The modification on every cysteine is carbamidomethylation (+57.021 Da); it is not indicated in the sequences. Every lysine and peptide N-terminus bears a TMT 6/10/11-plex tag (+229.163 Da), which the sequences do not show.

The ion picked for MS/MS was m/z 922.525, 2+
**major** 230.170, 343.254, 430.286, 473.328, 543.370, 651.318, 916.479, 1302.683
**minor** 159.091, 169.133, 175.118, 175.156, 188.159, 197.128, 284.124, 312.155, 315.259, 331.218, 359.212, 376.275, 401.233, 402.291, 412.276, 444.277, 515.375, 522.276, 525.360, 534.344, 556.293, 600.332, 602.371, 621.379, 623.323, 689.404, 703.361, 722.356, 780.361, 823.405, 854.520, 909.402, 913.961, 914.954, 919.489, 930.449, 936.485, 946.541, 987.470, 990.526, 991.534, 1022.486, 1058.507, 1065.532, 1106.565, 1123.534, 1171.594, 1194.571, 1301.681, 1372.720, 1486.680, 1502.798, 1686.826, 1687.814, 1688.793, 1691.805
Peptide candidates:
1) ISIPVDATESEPK (99%)
Modifications: only the fixed ones | Chemical formula: C76[13C]8H140N16[15N]2O27 | Matched intensity: 55% | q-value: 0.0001 | Observed mass: 1843.035 Da | Order taken from the database: P4-D6, T8-E9
Ion assignments: 376.275 -> y1; 473.328 -> y2; 602.371 -> y3; 689.404 -> y4; 919.489 -> y6; 990.526 -> y7; 1301.681 -> y10; 343.254 -> b1; 430.286 -> b2; 543.370 -> b3; 854.520 -> b6; 412.276 -> b2-H2O; 525.360 -> b3-H2O; 315.259 -> a1; 402.291 -> a2; 515.375 -> a3; 169.133 -> int. PV-CO; 197.128 -> int. PV; 312.155 -> int. PVD; 230.170 -> tag ion; 991.534 -> y7 isotope
Likely co-fragmented peptide: GNAQNTDGAIWQWR, 2+, precursor 923.46. Ions: 175.118 -> y1; 401.233 -> b2; 600.332 -> b4; 916.479 -> y7; 930.449 -> b7; 987.470 -> b8; 1058.507 -> b9; 1171.594 -> b10

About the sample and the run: Species listed for the study: Homo sapiens and Mus musculus. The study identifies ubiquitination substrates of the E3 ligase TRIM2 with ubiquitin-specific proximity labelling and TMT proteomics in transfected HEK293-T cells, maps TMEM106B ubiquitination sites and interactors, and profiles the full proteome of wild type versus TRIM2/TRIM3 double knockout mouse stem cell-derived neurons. The sample: method: TMT isobaric labelling, high pH reversed-phase fractionation, nanoLC-MS/MS DDA; fraction: fraction 11. Proteins were cut into peptides with trypsin. MS/MS fragmentation: HCD.